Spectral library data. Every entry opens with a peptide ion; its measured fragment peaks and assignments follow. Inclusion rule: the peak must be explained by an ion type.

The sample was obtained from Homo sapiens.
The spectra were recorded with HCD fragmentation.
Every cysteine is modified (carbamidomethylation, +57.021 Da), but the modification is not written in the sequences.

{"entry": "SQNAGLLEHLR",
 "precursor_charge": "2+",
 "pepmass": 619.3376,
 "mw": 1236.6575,
 "ions": [[175.119,8.2,"y1"],[186.087,9.1,"int NA"],[199.072,8.6,"b2-NH3"],[216.099,86.1,"b2"],[288.203,8.4,"y2"],[330.141,22.6,"b3"],[401.179,9.6,"b4"],[425.263,33.7,"y3"],[454.772,5.8,"y8 2+"],[511.796,20.1,"y9 2+"],[553.275,5.6,"b6-H2O"],[554.304,30.0,"y4"],[567.307,11.2,"y10-NH3 2+"],[667.387,51.1,"y5"],[780.469,24.1,"y6"],[837.496,96.9,"y7"],[908.534,48.5,"y8"],[1022.576,100.0,"y9"]]}
Certainty: almost certain, 99%

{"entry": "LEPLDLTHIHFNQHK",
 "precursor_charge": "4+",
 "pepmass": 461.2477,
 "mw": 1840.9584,
 "ions": [[110.072,30.1,"Imm-H"],[120.081,9.2,"Imm-F"],[129.103,12.0,"y1-H2O"],[130.087,9.5,"y1-NH3"],[147.113,11.9,"y1"],[183.150,51.1,"int PL-CO"],[211.145,13.0,"int PL"],[215.139,100.0,"a2"],[223.156,4.4,"int HI-CO"],[243.134,38.8,"b2"],[251.150,6.3,"int HI"],[266.161,6.8,"y2-H2O"],[284.172,7.9,"y2"],[326.171,16.4,"int PLD"],[352.198,6.9,"int LTH"],[400.715,8.8,"y13 4+"],[400.966,5.7,"y13 4+ 13C"],[405.705,10.6,"y6 2+"],[467.227,9.6,"int DLTH"],[526.272,4.7,"y4"],[527.235,2.7,"int HFNQ"],[530.776,15.0,"y8 2+"],[533.953,37.0,"y13 3+"],[581.302,18.0,"y9 2+"],[637.839,12.8,"y10 2+"],[673.345,15.5,"y5"],[677.359,7.5,"int PLDLTH"],[686.348,11.1,"y11-H2O 2+"],[695.356,54.8,"y11 2+"],[742.890,7.4,"y12-H2O 2+"],[743.393,12.9,"y12-H2O 2+ 13C"],[751.897,35.9,"y12 2+"],[810.400,33.7,"y6"],[923.484,8.5,"y7"]]}
Certainty: almost certain, 99%

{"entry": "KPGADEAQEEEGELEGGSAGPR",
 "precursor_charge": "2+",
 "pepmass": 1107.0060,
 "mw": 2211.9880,
 "ions": [[155.082,2.2,"int PG"],[209.128,3.0,"b2-NH3"],[226.155,22.4,"b2"],[329.193,7.6,"y3"],[341.145,11.4,"int PGAD"],[400.230,2.5,"y4"],[469.242,15.5,"b5"],[470.187,3.7,"int PGADE"],[598.281,10.0,"b6"],[601.302,19.0,"y7"],[669.318,3.8,"b7"],[730.349,4.5,"y8"],[797.377,3.4,"b8"],[843.429,16.2,"y9"],[926.409,4.5,"b9"],[994.427,10.3,"y20 2+"],[1029.493,19.8,"y11"],[1034.455,4.2,"y21-NH3 2+"],[1042.955,18.1,"y21 2+"],[1043.457,30.9,"y21 2+ 13C"],[1055.472,4.9,"b10"],[1097.997,46.8,"precursor-H2O 2+"],[1098.497,100.0,"precursor-NH3 2+"],[1158.529,10.4,"y12"],[1184.501,4.3,"b11"],[1287.581,15.7,"y13"],[1370.593,4.3,"b13"],[1416.647,15.6,"y14"],[1483.646,2.8,"b14"],[1544.680,4.3,"y15"],[1612.721,4.3,"b15"],[1615.706,11.4,"y16"],[1744.738,14.9,"y17"],[1987.845,9.9,"y20"]]}
Certainty: almost certain, 99%

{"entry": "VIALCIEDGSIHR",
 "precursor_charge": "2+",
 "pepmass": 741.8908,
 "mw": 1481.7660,
 "ions": [[102.055,18.3,"Imm-E"],[110.071,21.2,"Imm-H"],[133.043,21.9,"Imm-C(cam)"],[157.134,18.6,"int IA-CO"],[175.119,41.4,"y1"],[185.129,18.4,"int IA"],[185.165,100.0,"a2"],[201.124,9.0,"int SI"],[213.160,90.0,"b2"],[246.127,13.0,"int LC-CO"],[274.121,18.2,"int LC"],[284.196,86.9,"b3"],[312.180,15.2,"y2"],[345.158,19.7,"int ALC"],[369.287,10.7,"a4"],[397.280,9.8,"b4"],[543.753,13.4,"y9 2+"],[569.315,59.5,"y5"],[635.813,9.4,"y11 2+"],[684.343,28.5,"y6"],[813.382,61.1,"y7"],[926.468,54.6,"y8"],[1086.499,73.8,"y9"],[1199.578,28.6,"y10"],[1270.615,40.7,"y11"]]}
Certainty: almost certain, 99%

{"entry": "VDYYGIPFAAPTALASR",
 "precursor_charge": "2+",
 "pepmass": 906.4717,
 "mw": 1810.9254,
 "ions": [[120.081,4.0,"Imm-F"],[136.076,21.7,"Imm-Y"],[143.118,1.2,"int GI-CO"],[171.113,3.9,"int GI"],[175.119,3.1,"y1"],[215.102,1.5,"b2"],[251.102,2.7,"int DY-CO"],[279.098,3.8,"int DY"],[299.139,7.8,"int YY-CO"],[316.165,4.5,"y3-NH3"],[327.134,4.3,"int YY"],[333.190,1.3,"y3"],[334.176,1.4,"int YGI"],[378.166,5.9,"b3"],[384.156,5.2,"int YYG"],[385.209,2.7,"y8-NH3 2+"],[387.203,1.1,"int PFAA"],[442.161,3.8,"int DYY"],[454.264,1.4,"int PTALA"],[499.182,13.2,"int DYYG"],[551.297,2.1,"y11 2+"],[570.259,4.2,"a5"],[580.245,1.2,"b5-H2O"],[598.253,5.2,"b5"],[715.409,10.3,"y7"],[786.442,6.3,"y8"],[857.487,5.8,"y9"],[1004.542,3.2,"y10"],[1084.579,2.3,"y11-NH3"],[1101.603,100.0,"y11"],[1271.702,4.9,"y13"]]}
Certainty: almost certain, 99%

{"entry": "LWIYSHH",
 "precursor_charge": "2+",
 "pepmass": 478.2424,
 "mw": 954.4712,
 "ions": [[110.071,26.5,"Imm-H"],[136.075,2.5,"Imm-Y"],[156.077,49.1,"y1"],[159.092,18.6,"Imm-W"],[197.103,7.6,"int SH-CO"],[207.087,2.0,"int SH-H2O"],[225.098,11.5,"int SH"],[249.160,2.1,"int IY-CO"],[272.175,89.9,"a2"],[275.125,27.6,"y2-H2O"],[277.155,1.5,"int IY"],[293.135,19.0,"y2"],[300.170,78.9,"b2"],[362.158,3.3,"y3-H2O"],[370.151,7.8,"int YSH-H2O"],[380.167,24.9,"y3"],[388.161,15.1,"int YSH"],[413.253,2.1,"b3"],[421.701,2.9,"y6 2+"],[501.245,21.7,"int IYSH"],[525.220,5.6,"y4-H2O"],[543.231,53.9,"y4"],[638.303,7.8,"y5-H2O"],[656.314,100.0,"y5"],[824.382,1.6,"y6-H2O"],[842.392,15.5,"y6"]]}
Certainty: almost certain, 99%